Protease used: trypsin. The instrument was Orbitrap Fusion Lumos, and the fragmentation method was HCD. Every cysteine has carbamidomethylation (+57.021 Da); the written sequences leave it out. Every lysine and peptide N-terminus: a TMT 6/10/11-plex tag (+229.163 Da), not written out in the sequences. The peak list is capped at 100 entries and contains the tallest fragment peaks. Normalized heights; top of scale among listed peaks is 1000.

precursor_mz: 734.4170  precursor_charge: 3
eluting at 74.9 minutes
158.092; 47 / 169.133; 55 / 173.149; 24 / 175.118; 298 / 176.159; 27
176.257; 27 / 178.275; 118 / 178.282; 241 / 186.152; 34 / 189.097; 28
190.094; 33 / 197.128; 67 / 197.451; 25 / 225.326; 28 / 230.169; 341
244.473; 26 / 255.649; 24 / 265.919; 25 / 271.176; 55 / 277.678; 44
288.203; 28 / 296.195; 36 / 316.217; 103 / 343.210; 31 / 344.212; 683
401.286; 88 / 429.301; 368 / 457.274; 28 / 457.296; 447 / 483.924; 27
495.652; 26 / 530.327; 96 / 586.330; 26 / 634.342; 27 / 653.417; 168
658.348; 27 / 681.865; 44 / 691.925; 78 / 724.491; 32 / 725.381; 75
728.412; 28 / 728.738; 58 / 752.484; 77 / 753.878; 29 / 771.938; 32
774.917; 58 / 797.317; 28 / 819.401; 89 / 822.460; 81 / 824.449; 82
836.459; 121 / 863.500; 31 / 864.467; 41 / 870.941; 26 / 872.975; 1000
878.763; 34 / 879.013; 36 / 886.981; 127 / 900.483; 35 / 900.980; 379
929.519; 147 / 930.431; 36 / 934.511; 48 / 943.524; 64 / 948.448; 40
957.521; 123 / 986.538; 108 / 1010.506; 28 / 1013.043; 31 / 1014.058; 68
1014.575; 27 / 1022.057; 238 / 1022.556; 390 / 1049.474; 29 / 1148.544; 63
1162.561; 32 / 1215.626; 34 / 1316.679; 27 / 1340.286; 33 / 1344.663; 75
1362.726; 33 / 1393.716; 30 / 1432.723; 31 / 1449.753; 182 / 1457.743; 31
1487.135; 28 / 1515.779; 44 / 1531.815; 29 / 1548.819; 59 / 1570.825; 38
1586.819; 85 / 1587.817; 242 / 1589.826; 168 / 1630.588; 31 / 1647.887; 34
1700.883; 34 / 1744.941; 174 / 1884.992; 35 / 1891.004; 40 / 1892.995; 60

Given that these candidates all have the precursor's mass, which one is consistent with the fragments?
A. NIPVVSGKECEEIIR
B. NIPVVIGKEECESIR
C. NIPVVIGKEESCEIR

A, sequence NIPVVSGKECEEIIR. Per candidate, the matched b and y ions number 27 for A, 17 for B and 17 for C.

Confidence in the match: firm
Marked peaks: y_13^2 872.975, b_1 344.212, b_2 457.296, b_12^2 900.980, a_2 429.301, whole tag 230.169, y_1 175.118, y_10 1449.753, y_13 1744.941, b_4 653.417, y_14^2 929.519, b_13^2 957.521, b_11^2 836.459, a_1 316.217, y_4 530.327, y_6 819.401, y_3 401.286, y_12^2 824.449, b_9^2 691.925, b_5 752.484, y_10^2 725.381, b_14^2 1014.058, int. PV 197.128, y_11 1548.819, precursor-17^3 728.738, y_11^2 774.917, int. PV-28 169.133, y_2-17 271.176, y_1-17 158.092, y_9^2 681.865, y_13-17^2 864.467, y_7 948.448, int. PVV 296.195, y_7-18 930.431, y_12 1647.887, y_9 1362.726, a_5 724.491, b_10^2 771.938, y_10-17 1432.723, precursor-18^3 728.412, y_2 288.203